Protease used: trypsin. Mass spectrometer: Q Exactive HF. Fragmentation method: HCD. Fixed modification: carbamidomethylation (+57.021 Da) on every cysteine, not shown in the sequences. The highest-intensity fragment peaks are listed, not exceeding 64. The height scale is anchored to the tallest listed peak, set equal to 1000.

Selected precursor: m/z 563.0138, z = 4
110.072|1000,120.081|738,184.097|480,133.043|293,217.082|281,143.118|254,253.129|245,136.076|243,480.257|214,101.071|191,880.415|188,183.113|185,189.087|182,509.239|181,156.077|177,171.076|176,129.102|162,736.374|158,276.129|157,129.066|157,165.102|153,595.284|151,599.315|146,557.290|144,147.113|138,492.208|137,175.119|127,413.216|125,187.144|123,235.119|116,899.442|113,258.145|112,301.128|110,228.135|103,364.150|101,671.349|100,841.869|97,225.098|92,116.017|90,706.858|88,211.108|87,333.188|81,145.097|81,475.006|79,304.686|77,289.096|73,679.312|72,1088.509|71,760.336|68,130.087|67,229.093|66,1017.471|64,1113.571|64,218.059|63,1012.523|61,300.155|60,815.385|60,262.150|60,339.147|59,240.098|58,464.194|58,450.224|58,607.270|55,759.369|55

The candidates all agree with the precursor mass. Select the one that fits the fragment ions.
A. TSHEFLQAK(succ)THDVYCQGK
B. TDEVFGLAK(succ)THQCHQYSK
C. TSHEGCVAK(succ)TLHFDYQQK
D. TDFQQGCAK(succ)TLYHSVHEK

Answer: D
Matching the b and y ions to the spectrum gives 2 for A, 2 for B, 2 for C and 16 for D.

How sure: 0.99
Identified fragments: 147.113 y1 | 413.216 y3 | 599.315 y5 | 300.155 y5²⁺ | 736.374 y6 | 899.442 y7 | 450.224 y7²⁺ | 1012.523 y8 | 1113.571 y9 | 557.290 y9²⁺ | 671.349 y10²⁺ | 706.858 y11²⁺ | 815.385 y13²⁺ | 217.082 b2 | 364.150 b3 | 492.208 b4 | 129.102 y1-H2O | 130.087 y1-NH3 | 258.145 y2-H2O | 189.087 a2 | 218.059 internal-GC | 225.098 internal-HS | 289.096 internal-GCA | 301.128 internal-YH | 101.071 Q immonium | 110.072 H immonium | 120.081 F immonium | 133.043 C(cam) immonium | 136.076 Y immonium